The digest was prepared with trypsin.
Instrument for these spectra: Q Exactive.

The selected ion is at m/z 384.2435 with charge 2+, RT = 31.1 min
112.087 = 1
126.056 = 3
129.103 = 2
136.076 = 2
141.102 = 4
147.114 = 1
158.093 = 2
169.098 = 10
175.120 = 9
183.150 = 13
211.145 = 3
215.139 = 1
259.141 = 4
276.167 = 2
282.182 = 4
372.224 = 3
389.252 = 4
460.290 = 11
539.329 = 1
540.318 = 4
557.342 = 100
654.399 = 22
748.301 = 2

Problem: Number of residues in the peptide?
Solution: Residue count: 7.

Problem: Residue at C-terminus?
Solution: R (arginine).

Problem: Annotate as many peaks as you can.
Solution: 175.12 -> y1, 276.17 -> y2, 389.25 -> y3, 460.29 -> y4, 557.34 -> y5, 654.40 -> y6, 211.15 -> b2, 158.09 -> y1-NH3, 259.14 -> y2-NH3, 372.22 -> y3-NH3, 539.33 -> y5-H2O, 540.32 -> y5-NH3, 183.15 -> a2, 141.10 -> int. PA-CO, 169.10 -> int. PA, 215.14 -> int. LT, 282.18 -> int. PAL, 112.09 -> imm R-NH3

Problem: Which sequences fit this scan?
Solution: {"LPPALTR": "99%"}

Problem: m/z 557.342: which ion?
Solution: You are looking at y5 at m/z 557.342, which corresponds to the last 5 residues (PALTR), charge 1+.

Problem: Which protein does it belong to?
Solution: Leucine-rich repeat domain-containing protein (FUT82_03380, A0A0B7GWD2, Treponema phagedenis), residues 89 to 95; it is shared, with other genes numbering 1.

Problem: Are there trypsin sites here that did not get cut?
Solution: Zero missed sites.

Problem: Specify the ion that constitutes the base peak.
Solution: That peak, m/z 557.342, is y5: the last 5 residues (PALTR), charge 1+.